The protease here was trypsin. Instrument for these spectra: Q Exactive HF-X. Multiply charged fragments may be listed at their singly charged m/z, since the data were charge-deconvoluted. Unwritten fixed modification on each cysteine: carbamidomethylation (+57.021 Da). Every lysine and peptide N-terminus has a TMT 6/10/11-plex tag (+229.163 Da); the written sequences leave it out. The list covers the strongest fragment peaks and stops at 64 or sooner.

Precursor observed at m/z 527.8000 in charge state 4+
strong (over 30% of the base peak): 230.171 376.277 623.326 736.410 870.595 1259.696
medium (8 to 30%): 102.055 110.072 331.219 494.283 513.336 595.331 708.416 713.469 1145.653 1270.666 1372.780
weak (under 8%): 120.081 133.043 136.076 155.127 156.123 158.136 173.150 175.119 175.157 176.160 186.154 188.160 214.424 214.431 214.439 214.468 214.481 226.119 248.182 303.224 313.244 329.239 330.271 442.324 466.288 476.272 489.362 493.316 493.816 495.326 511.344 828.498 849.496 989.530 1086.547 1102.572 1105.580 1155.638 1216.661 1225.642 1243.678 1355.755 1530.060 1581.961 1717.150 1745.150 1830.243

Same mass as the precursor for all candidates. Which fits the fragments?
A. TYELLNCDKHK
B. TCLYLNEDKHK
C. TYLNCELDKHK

Pick A, TYELLNCDKHK.

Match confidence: confident
Marked peaks: imm(E) = 102.06; imm(H) = 110.07; imm(C(cam)) = 133.04; imm(Y) = 136.08; intact tag = 230.17; a_1 = 303.22; b_1 = 331.22; y_1 = 376.28; a_2 = 466.29; b_2-H2O = 476.27; y_4++ = 493.32; y_4++ 13C = 493.82; b_2 = 494.28; y_2-H2O = 495.33; y_2 = 513.34; a_3 = 595.33; b_3 = 623.33; a_4 = 708.42; b_4 = 736.41; b_5 = 849.50; y_3 = 870.60; y_5 = 1145.65; y_6 = 1259.70; y_7-NH3 = 1355.76; y_7 = 1372.78